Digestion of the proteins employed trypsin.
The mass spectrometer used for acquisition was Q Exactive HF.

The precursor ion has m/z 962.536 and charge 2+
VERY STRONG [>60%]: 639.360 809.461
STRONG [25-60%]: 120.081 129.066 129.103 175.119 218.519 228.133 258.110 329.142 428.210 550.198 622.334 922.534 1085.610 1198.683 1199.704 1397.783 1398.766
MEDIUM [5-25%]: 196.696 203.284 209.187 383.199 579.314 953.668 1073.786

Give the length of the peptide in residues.
A total of 19 residues.

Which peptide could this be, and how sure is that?
* VAGAEVAQLYIGIPNGPVR, high, 99%

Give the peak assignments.
639.360 → y6
809.461 → y8
922.534 → y9
1198.683 → y11
1397.783 → y13
228.133 → b3
1085.610 → y10
175.119 → y1
428.210 → b5
622.334 → y6-NH3
329.142 → int. AGAE
258.110 → int. GAE
129.066 → int. AG